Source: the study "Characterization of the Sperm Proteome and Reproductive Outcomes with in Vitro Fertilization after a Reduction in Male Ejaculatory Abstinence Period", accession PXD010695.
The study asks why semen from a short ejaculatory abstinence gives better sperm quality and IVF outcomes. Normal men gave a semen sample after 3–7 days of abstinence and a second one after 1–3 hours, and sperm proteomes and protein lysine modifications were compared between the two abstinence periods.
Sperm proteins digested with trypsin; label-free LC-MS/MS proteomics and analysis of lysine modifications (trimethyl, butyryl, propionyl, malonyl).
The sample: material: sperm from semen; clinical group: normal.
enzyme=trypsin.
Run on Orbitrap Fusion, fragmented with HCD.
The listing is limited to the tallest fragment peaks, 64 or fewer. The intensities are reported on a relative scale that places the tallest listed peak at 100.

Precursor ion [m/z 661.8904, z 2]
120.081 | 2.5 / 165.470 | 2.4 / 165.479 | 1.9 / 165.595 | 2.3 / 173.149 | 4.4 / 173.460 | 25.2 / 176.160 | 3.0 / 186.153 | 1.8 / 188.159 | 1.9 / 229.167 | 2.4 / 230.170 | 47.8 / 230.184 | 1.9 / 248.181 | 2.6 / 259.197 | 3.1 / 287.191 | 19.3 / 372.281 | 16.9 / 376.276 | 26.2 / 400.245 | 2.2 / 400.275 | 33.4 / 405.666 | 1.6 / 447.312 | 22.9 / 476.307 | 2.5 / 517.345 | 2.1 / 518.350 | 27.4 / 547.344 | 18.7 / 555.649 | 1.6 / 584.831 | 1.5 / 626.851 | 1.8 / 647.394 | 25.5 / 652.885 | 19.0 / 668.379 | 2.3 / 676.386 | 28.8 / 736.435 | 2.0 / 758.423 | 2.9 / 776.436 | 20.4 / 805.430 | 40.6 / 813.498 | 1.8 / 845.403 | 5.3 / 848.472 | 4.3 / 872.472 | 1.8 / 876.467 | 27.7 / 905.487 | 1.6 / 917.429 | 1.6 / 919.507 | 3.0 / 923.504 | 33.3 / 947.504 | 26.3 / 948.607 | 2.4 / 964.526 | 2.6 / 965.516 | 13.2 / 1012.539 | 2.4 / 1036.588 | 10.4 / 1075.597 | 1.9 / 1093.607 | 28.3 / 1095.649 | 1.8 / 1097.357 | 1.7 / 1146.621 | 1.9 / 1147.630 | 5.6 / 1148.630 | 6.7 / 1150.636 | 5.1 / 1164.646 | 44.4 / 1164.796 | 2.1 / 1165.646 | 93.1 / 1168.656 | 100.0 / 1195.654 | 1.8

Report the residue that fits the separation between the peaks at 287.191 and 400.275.
Subtraction gives 113.084, which matches the residue mass of leucine or isoleucine (L/I) (113.084).

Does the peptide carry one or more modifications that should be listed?
Yes. On the peptide: a TMT 6/10/11-plex tag on the N-terminus and a TMT 6/10/11-plex tag on K8.

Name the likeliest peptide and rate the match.
(+229.16)-GLFEEAAK(+229.16)
Certainty: firm, 99%
Other contenders: n/a

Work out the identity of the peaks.
376.28 y1 | 447.31 y2 | 518.35 y3 | 647.39 y4 | 776.44 y5 | 923.50 y6 | 1036.59 y7 | 287.19 b1 | 400.28 b2 | 547.34 b3 | 676.39 b4 | 805.43 b5 | 876.47 b6 | 947.50 b7 | 758.42 y5-H2O | 905.49 y6-H2O | 259.20 a1 | 372.28 a2 | 848.47 a6 | 919.51 a7 | 652.89 precursor-H2O++ | 120.08 imm(F) | 230.17 whole tag

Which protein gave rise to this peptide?
Nuclear pore complex protein Nup93 (NUP93, Q8N1F7), residues 620 to 627.

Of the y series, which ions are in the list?
y1, y2, y3, y4, y5, y6 and y7.